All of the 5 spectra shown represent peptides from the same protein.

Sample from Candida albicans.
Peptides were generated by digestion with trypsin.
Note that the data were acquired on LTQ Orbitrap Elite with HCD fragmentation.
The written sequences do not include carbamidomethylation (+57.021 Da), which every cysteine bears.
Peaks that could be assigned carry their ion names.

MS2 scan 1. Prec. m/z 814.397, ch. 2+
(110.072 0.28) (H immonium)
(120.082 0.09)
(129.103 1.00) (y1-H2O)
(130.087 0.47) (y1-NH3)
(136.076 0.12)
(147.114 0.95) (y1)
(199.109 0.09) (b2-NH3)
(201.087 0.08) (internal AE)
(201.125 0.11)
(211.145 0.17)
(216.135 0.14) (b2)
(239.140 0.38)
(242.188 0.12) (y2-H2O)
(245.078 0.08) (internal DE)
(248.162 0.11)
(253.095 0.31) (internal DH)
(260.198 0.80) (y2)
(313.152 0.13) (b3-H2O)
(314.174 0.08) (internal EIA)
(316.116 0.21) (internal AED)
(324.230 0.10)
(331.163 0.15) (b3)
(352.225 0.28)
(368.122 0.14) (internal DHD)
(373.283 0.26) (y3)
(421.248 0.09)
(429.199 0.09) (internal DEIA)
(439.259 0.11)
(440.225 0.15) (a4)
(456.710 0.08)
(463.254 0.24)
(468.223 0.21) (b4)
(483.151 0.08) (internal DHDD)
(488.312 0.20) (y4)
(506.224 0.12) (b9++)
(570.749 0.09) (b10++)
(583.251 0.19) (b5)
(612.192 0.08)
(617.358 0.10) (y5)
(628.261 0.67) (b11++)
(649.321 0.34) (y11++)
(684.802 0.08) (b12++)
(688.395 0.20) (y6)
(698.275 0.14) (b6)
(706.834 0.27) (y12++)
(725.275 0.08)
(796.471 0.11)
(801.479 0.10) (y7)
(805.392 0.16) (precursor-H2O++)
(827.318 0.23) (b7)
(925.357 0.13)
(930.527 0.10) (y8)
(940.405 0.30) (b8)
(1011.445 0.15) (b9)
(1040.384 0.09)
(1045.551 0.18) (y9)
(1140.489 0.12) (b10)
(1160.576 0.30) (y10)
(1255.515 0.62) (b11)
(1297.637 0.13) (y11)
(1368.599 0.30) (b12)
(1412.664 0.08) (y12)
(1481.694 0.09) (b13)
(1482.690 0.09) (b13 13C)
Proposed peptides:
* SKDHDDEIAEDILK (0.99)

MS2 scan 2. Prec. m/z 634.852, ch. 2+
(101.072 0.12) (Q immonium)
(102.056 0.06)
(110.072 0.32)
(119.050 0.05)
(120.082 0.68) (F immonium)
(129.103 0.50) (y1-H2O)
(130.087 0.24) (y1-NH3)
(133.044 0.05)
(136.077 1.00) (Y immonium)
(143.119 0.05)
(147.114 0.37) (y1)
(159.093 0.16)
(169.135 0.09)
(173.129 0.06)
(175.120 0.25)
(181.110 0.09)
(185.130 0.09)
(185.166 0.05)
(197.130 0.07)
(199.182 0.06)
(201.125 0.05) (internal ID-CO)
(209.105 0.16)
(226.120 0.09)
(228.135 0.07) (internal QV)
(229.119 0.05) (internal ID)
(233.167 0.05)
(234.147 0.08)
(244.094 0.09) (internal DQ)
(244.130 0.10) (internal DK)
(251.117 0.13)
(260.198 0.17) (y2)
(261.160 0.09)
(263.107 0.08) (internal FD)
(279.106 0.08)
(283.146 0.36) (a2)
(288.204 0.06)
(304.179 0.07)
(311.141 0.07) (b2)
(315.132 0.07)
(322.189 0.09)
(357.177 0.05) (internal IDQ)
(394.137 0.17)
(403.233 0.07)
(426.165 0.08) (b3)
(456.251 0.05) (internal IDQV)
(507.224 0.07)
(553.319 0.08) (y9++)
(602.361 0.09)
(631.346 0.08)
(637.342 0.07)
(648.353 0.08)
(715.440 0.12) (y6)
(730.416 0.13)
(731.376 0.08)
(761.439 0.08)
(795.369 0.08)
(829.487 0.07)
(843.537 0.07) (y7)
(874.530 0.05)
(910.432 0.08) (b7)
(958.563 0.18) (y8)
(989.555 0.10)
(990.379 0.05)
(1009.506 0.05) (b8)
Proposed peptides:
* YFDKIDQVLK (0.99)

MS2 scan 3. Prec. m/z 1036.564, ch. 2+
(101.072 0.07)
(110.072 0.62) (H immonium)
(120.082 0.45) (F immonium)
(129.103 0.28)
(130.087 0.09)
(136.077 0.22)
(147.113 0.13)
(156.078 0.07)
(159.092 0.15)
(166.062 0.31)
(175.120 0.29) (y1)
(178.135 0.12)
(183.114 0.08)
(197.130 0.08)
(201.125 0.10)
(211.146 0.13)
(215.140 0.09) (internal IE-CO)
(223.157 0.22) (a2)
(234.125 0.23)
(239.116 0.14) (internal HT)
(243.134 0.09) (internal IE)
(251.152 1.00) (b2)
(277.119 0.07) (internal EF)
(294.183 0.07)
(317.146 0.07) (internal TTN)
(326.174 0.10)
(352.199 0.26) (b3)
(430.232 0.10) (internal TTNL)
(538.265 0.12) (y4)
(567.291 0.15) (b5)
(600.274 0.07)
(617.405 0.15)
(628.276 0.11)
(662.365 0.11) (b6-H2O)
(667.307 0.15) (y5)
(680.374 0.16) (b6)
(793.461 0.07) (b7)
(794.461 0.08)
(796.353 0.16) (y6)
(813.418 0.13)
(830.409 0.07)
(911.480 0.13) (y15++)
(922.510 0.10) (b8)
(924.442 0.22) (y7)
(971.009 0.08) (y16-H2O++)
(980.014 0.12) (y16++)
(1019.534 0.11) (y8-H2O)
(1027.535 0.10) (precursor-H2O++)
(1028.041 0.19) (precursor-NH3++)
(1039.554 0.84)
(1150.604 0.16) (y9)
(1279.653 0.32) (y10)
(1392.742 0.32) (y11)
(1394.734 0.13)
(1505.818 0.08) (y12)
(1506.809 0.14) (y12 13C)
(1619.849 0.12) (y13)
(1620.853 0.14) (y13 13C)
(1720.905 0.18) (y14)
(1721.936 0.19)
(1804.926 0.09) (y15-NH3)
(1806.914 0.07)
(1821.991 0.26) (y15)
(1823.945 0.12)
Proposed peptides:
* LHTTNLIELLKEEFSER (0.99)

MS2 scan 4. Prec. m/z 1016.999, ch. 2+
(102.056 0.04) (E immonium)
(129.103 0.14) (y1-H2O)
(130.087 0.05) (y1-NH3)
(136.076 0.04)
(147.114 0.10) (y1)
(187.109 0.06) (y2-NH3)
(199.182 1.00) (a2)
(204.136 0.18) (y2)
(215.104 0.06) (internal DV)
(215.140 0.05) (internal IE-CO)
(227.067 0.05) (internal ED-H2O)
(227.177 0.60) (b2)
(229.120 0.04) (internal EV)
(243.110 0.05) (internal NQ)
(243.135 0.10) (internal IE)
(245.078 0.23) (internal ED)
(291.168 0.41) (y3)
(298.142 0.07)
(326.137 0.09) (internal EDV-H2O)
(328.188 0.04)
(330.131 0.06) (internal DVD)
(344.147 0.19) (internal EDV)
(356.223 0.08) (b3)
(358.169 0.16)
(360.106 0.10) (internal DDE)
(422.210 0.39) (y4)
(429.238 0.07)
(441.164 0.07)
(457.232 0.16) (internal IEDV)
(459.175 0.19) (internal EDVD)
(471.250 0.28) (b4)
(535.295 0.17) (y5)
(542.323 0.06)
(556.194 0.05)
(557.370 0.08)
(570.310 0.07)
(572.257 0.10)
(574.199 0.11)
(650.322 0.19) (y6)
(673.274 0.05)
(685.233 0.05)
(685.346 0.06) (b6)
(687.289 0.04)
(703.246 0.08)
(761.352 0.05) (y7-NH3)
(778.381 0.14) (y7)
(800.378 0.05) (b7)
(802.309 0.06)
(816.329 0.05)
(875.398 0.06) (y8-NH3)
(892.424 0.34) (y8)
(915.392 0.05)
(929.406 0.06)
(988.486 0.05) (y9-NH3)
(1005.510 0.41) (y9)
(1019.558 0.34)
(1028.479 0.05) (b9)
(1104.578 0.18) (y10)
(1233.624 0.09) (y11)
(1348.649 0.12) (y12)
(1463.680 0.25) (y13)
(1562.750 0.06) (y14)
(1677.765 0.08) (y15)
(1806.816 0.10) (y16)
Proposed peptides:
* IIEDVDDEVLNQDIMSGK (0.99)

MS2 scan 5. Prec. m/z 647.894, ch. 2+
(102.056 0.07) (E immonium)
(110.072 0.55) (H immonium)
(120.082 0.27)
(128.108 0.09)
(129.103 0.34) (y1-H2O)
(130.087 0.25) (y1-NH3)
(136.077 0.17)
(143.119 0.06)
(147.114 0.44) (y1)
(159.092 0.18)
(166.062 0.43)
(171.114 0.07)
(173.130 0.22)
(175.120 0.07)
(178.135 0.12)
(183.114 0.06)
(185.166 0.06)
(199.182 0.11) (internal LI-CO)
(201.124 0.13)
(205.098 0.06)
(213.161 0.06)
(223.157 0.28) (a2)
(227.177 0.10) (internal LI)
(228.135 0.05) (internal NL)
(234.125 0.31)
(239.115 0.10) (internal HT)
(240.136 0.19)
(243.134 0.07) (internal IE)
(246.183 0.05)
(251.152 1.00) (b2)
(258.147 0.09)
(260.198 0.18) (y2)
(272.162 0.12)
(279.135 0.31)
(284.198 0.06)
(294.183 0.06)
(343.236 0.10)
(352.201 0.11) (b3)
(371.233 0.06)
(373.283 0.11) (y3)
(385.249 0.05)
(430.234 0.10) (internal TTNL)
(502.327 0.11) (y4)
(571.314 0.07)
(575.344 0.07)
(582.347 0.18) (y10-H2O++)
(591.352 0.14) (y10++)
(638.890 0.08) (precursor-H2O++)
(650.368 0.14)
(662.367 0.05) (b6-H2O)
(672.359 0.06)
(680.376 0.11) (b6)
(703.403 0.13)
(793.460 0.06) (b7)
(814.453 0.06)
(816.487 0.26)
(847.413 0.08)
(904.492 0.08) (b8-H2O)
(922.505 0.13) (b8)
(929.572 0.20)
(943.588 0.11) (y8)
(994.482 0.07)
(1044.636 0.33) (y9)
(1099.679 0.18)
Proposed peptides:
* LHTTNLIELLK (0.99)

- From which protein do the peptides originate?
  DNA-directed RNA polymerase (RPO41, A0A1D8PCA4).

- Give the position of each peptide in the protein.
  YFDKIDQVLK (132-141), SKDHDDEIAEDILK (266-279), IIEDVDDEVLNQDIMSGK (332-349), LHTTNLIELLK (1165-1175), LHTTNLIELLKEEFSER (1165-1181).

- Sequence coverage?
  They account for 59 of the protein's 1300 residues (5%).